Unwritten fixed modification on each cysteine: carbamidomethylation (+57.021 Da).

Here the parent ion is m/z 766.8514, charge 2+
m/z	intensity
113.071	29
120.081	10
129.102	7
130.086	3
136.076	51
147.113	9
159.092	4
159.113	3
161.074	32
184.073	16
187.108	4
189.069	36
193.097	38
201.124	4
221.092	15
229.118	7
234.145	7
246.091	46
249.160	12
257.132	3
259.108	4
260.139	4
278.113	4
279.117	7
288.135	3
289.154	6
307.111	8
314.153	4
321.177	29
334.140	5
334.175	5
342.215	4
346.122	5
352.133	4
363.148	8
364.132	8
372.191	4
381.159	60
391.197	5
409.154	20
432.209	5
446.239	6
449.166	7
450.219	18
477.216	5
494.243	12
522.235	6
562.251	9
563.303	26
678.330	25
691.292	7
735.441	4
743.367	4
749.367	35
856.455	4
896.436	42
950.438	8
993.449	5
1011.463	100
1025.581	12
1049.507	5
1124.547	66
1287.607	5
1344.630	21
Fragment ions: 147.113 y1 +K | 234.145 y2 +S | 321.177 y3 +S | 450.219 y4 +E | 563.303 y5 +L | 678.330 y6 +D | 749.367 y7 +A | 896.436 y8 +F | 1011.463 y9 +D | 1124.547 y10 +I | 1287.607 y11 +Y | 1344.630 y12 +G | 189.069 b2 +GM | 246.091 b3 +G | 409.154 b4 +Y | 522.235 b5 +I | 129.102 y1-H2O | 130.086 y1-NH3 | 432.209 y4-H2O | 993.449 y9-H2O | 161.074 a2 | 381.159 a4 | 494.243 a5 | 193.097 internal GY-CO | 201.124 internal ID-CO | 221.092 internal GY | 229.118 internal ID | 334.140 internal DFA | 334.175 internal GYI | 352.133 internal MGY | 449.166 internal DFAD | 120.081 immonium F | 136.076 immonium Y
ID: GMGYIDFADLESSK
Certainty: 99%
PTMs: none
Chemical formula: C67H101N15O24S
Share of listed intensity explained: 78%
Bond coverage: 12 of 13
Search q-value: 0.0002
From protein: Nuclear localization sequence binding protein (A0A0F7SUG4)
Protein positions: 263-276
Stretches of unproven order: G1-M2

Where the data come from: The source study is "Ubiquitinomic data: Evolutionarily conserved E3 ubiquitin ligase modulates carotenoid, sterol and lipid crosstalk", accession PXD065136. The sample comes from Phaffia rhodozyma. Sample conditions: strain: CBS 6938; genotype: wild type; material: cells; time: 12 h culture; extract: K-ε-GG ubiquitin remnant peptide enrichment. The proteins underwent trypsin digestion. Spectra were acquired by HCD fragmentation; the instrument was Q Exactive HF-X.